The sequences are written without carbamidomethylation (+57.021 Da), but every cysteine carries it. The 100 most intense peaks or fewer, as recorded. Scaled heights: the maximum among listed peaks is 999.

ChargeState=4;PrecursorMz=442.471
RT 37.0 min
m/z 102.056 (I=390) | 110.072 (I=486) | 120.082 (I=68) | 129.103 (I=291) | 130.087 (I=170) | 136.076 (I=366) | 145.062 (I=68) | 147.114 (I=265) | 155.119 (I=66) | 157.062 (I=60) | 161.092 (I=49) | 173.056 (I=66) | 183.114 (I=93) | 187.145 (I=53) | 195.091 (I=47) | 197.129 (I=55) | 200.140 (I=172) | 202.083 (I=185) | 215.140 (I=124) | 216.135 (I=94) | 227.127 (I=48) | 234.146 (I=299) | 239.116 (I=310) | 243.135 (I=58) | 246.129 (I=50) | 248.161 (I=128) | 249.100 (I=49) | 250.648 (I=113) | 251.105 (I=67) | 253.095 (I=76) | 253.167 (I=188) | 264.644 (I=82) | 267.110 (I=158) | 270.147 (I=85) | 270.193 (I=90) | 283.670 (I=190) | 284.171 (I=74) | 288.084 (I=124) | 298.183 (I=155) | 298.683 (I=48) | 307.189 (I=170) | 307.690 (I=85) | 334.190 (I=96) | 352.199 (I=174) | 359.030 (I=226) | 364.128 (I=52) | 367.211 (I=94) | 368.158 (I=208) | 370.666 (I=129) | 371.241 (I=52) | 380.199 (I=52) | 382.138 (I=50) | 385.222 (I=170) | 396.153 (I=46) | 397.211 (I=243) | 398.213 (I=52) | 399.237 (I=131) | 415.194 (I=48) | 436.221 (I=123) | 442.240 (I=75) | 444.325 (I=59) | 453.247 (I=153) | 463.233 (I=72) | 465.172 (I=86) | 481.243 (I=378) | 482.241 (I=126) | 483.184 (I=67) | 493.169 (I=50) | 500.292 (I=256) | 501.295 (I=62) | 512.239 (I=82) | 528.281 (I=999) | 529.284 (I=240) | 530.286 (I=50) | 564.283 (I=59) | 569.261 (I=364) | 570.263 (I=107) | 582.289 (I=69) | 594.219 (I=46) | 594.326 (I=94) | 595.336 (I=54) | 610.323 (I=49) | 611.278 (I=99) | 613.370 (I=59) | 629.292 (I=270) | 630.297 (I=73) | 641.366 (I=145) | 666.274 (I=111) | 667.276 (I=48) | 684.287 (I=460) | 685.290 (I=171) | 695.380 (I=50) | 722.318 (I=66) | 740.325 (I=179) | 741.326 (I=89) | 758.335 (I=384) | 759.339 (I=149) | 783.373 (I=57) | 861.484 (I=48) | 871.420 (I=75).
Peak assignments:
  102.06 E immonium
  110.07 H immonium
  129.10 y1-H2O
  130.09 y1-NH3
  147.11 y1
  187.15 a2
  197.13 b2-H2O
  215.14 b2
  248.16 y2
  334.19 b3-H2O
  352.20 b3
  364.13 internal EDH-H2O
  367.21 y3-H2O
  368.16 internal THE
  370.67 y6-H2O^2
  382.14 internal EDH
  385.22 y3
  453.25 a4
  463.23 b4-H2O
  481.24 b4
  482.24 y4-H2O
  483.18 internal EDHT
  594.33 b5
  611.28 y5-H2O
  629.29 y5
  630.30 y5 13C
  695.38 b6
  740.33 y6-H2O
  741.33 y6-H2O 13C
  758.34 y6
  759.34 y6 13C
  871.42 y7
Top candidate: LTHEITSNIEEDHTK
Estimated probability: 99%
Chemical formula: C74H119N21O29
Calculated monoisotopic mass: 1765.8483 Da
Intensity explained: 37%
Bonds covered: 11 of 14
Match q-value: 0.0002
Protein: Mitochondrial 37S ribosomal protein MRPS17 (CAALFM_C400660WA, Q59SJ6)
Location: 130-144
Taxon: Candida albicans
Neutral mass: 1765.855 Da

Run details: Derived from Candida albicans. Digestion enzyme: trypsin. Fragmentation by HCD; spectra measured on LTQ Orbitrap Elite.